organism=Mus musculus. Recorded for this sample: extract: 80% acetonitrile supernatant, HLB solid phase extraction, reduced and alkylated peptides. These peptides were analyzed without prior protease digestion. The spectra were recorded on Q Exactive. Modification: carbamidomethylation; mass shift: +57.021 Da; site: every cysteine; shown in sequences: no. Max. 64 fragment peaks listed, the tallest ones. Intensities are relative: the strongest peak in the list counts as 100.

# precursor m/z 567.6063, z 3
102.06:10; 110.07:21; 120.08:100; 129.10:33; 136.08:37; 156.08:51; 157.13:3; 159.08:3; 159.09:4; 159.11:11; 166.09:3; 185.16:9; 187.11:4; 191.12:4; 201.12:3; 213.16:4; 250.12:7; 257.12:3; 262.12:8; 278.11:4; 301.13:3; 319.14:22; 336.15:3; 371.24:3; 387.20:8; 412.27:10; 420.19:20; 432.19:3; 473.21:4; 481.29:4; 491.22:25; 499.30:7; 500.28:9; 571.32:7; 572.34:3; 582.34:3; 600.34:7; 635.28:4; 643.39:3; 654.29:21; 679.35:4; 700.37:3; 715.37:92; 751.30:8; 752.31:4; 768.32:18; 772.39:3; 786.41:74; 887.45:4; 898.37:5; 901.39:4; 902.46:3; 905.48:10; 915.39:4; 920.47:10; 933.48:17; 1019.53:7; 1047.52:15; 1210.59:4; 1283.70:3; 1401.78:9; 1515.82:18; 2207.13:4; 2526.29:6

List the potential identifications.
ARALSTDAFNYATYH (99%)

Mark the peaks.
y1 at 156.08, y2 at 319.14, y3 at 420.19, y4 at 491.22, y5 at 654.29, y6 at 768.32, b4 at 412.27, b5 at 499.30, b6 at 600.34, b7 at 715.37, b8 at 786.41, b9 at 933.48, b10 at 1047.52, b11 at 1210.59, y2-H2O at 301.13, y4-H2O at 473.21, y6-NH3 at 751.30, y7-NH3 at 898.37, b5-H2O at 481.29, b6-H2O at 582.34, a9 at 905.48, internal-LS at 201.12, internal-NY-CO at 250.12, internal-FN at 262.12, internal-NY at 278.11, internal-YAT at 336.15, immonium H at 110.07, immonium F at 120.08, immonium Y at 136.08

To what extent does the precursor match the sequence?
The computed m/z is 567.6058; the error is therefore +1.0 ppm.